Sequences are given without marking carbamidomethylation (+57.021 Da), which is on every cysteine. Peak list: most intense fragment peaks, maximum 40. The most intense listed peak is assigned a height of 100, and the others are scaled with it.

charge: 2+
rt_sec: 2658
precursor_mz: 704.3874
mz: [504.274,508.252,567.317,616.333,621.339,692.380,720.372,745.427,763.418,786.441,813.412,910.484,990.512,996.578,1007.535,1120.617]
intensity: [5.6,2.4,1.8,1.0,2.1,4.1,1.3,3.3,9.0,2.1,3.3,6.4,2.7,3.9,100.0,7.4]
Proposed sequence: TSVIPFAAIFEGR (confidence 99%)
PTMs: none
Molecular formula: C66H102N16O18
Precursor mass error: +3.2 ppm
Cleavages seen: 7 of 12
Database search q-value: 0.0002
Observed mass: 1406.760 Da
Annotated peaks: 504.274 [y9++] | 508.252 [y4] | 621.339 [y5] | 692.380 [y6] | 763.418 [y7] | 910.484 [y8] | 990.512 [y9-NH3] | 1007.535 [y9] | 1120.617 [y10]

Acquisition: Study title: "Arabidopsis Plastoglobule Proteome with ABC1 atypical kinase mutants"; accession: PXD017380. The sample was prepared from Arabidopsis thaliana. The sample: strain: Col-0; time: 2.5 weeks growth; medium: soil, 16 hour photoperiod. The digesting enzyme was trypsin. Spectra from Q Exactive.